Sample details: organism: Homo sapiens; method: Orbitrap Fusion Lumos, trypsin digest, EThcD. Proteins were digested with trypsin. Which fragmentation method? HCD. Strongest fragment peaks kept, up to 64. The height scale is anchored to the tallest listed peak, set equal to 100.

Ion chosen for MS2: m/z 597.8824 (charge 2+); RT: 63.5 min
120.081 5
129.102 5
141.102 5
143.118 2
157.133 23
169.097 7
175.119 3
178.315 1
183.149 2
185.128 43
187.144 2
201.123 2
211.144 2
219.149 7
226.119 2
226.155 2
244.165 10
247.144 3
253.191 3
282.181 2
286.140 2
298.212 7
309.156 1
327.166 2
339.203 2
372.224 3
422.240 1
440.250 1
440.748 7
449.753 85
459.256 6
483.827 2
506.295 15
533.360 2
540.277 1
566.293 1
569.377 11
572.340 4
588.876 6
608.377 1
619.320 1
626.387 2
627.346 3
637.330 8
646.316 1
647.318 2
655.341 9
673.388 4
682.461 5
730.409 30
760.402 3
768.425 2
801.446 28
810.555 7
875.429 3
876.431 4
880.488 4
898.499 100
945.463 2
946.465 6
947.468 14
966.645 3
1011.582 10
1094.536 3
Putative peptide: EVGVKIPVVVR
Certainty: very likely
Also possible: none in contention
Modifications: none
Theoretical neutral mass: 1193.7496 Da
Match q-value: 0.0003
Residues whose order the peaks leave open: P7-V10
Ion assignments: 175.119 y1 | 569.377 y5 | 682.461 y6 | 810.555 y7 | 966.645 y9 | 483.827 y9^2+ | 533.360 y10^2+ | 286.140 b3 | 626.387 b6 | 608.377 b6-18 | 201.123 a2 | 588.876 precursor-18^2+
Probable co-eluting peptide: AILPAGTLSGAPK/2 at m/z 598.36, with 185.128 b2 | 244.165 y2 | 298.212 b3 | 372.224 y4 | 459.256 y5 | 572.340 y6 | 673.388 y7 | 730.409 y8 | 801.446 y9 | 898.499 y10 | 1011.582 y11